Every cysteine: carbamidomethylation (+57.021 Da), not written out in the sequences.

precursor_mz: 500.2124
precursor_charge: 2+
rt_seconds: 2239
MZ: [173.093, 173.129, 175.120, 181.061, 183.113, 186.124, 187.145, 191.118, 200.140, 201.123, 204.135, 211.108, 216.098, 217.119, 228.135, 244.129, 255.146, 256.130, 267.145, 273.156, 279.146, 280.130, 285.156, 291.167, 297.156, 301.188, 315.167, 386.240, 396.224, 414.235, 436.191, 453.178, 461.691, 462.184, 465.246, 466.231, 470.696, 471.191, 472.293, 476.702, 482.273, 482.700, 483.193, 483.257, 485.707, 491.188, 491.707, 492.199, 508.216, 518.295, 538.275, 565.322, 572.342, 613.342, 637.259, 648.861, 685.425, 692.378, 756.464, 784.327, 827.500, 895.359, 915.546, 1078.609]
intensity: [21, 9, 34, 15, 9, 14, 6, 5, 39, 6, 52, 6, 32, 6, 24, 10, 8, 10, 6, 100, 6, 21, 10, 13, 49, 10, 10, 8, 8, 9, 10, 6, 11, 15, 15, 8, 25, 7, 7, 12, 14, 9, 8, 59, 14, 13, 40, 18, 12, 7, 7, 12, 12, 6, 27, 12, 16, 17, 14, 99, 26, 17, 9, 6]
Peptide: SQFEW(diox)DR (fairly confident)
Modified residues: dioxidation on W5
Chemical formula: C43H58N12O16
Calculated mass: 998.4094 Da
Error: +0.9 ppm
Share of listed intensity explained: 20%
Backbone bonds with an ion: 4 of 6
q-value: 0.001
Protein's organism: Chlamydomonas reinhardtii
Order taken from the database: S1-Q2, W5-D6
Labelled peaks: 175.120: y1; 216.098: b2; 491.188: y3-NH3; 508.216: y3; 637.259: y4; 784.327: y5; 895.359: y6-NH3

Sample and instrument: The specimen is from Chlamydomonas reinhardtii. Proteolysis was carried out with trypsin. Instrument | Orbitrap Exploris 480.